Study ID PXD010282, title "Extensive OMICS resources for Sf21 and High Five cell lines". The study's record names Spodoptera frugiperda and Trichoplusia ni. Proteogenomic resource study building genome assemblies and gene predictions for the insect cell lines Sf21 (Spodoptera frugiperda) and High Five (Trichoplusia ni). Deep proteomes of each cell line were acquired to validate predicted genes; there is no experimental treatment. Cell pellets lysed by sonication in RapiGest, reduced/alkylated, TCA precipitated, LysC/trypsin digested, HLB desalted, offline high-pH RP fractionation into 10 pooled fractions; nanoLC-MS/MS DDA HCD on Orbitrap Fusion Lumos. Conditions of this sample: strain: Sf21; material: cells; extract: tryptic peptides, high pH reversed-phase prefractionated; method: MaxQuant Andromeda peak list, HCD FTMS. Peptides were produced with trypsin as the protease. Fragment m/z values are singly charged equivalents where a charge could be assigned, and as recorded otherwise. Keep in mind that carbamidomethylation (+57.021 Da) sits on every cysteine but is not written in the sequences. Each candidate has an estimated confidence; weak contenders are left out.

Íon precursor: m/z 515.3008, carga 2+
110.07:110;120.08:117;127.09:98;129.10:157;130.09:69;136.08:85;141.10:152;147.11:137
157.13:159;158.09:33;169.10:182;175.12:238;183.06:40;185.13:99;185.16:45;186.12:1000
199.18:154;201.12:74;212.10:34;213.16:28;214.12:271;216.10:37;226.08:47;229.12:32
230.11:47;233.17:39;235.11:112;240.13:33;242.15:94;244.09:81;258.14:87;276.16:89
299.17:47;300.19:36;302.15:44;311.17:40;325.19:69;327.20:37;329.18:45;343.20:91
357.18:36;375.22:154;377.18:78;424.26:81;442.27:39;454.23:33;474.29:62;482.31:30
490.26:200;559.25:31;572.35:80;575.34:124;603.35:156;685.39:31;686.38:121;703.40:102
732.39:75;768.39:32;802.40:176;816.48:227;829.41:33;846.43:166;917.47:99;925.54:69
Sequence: NVIQTVVEK (prob. 99%)
Calculated mass: 1028.5866 Da; Mass error: +0.4 ppm; Matched intensity: 44%; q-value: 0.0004; Residues whose order the peaks leave open: N1-V2
Assignments: y(1) at 147.11, y(2) at 276.16, y(3) at 375.22, y(4) at 474.29, y(5) at 575.34, y(6) at 703.40, y(7) at 816.48, b(2) at 214.12, b(3) at 327.20, y(1)-H2O at 129.10, y(1)-NH3 at 130.09, y(2)-H2O at 258.14, y(6)-H2O at 685.39, y(6)-NH3 at 686.38, y(6)-H2O²⁺ at 343.20, a(2) at 186.12, TVV internal at 300.19, QTV-H2O internal at 311.17, QTV internal at 329.18, VIQT internal at 442.27